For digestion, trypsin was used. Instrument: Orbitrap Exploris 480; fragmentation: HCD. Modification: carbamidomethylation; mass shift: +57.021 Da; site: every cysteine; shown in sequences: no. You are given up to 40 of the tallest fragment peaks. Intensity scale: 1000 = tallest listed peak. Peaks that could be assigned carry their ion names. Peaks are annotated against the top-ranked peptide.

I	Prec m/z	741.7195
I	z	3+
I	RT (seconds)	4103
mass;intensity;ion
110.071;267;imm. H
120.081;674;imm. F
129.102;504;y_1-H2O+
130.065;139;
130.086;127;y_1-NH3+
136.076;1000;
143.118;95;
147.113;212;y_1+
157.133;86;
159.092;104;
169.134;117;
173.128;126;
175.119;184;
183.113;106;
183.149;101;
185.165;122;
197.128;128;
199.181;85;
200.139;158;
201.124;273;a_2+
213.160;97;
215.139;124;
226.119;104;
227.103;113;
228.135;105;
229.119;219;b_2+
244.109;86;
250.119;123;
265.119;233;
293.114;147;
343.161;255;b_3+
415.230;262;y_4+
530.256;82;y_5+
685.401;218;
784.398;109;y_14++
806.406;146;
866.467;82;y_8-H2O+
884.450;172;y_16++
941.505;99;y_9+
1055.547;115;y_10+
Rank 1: LDNITVFLDHNGLQIDGPNK, 0.90
Molecular formula: C98H155N27O32; Precursor error: +1.6 ppm; Explained intensity: 46%; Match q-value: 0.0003; Order taken from the database: L1-D2, T5-V6, F7-H10, G12-I15, G17-N19